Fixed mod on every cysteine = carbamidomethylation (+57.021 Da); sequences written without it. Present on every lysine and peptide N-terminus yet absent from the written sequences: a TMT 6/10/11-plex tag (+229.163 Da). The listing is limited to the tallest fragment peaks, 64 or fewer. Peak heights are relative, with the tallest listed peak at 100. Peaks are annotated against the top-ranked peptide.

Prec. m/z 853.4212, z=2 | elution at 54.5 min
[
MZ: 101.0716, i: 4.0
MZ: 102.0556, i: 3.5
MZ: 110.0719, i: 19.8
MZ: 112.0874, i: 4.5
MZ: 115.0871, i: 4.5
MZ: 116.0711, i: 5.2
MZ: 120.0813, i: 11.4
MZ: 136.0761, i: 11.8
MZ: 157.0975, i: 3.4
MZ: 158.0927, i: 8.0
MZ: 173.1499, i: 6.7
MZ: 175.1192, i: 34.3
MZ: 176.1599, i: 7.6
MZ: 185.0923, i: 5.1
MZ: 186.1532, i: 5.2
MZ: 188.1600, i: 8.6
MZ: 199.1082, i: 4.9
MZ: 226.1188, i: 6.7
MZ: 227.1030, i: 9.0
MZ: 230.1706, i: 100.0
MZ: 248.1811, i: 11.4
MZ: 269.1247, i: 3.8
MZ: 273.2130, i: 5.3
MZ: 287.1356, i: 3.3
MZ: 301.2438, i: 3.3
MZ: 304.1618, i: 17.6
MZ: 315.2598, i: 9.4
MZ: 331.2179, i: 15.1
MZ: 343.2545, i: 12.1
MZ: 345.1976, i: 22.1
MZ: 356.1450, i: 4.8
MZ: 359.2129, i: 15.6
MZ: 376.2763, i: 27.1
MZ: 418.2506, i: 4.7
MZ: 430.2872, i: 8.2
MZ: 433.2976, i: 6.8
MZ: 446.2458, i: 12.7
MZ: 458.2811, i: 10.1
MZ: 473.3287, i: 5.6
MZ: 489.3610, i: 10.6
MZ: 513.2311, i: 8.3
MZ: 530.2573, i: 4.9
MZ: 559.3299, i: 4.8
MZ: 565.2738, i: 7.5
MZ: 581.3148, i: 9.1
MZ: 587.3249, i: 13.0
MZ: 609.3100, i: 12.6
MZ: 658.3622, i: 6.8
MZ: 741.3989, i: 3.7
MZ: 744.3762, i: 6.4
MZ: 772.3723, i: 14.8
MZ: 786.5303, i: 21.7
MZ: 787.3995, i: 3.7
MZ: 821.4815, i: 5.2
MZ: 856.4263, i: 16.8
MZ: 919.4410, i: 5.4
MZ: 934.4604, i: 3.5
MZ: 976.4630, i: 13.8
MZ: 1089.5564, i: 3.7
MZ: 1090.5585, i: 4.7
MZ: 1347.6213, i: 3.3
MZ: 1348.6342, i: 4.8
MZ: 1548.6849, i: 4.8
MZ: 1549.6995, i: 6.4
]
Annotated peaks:
* 230.1706 = cleaved tag
* 175.1192 = y1
* 304.1618 = y2
* 359.2129 = b1
* 331.2179 = a1
* 772.3723 = b4
* 976.4630 = b6
* 446.2458 = b2
* 609.3100 = b3
* 136.0761 = imm. Y
* 120.0813 = imm. F
* 581.3148 = a3
* 513.2311 = y4-NH3
* 158.0927 = y1-NH3
* 744.3762 = a4
* 919.4410 = b5
* 530.2573 = y4
* 1348.6342 = y11 13C
* 356.1450 = internal PEE
* 418.2506 = a2
* 1090.5585 = b7 13C
* 112.0874 = imm. R-NH3
* 787.3995 = y7
* 1089.5564 = b7
* 102.0556 = imm. E
* 934.4604 = y8
* 287.1356 = y2-NH3
* 1347.6213 = y11
Proposed peptide: ESYYFGLSPEER (firm)
Molecular formula: C75[13C]4H113N16[15N]O25; Monoisotopic mass: 1704.8198 Da; Precursor error: +4.7 ppm; Intensity explained: 52%; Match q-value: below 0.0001; Protein: OTU domain-containing protein 4 (Otud4, B2RRE7); Location: 435-446; Residues whose order the peaks leave open: P9-E10

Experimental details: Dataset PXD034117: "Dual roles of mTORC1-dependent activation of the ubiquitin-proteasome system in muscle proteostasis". Species sampled: Mus musculus. Experimental condition: material: skeletal muscle. The protein sample was treated with trypsin for digestion. Instrument used: Q Exactive HF.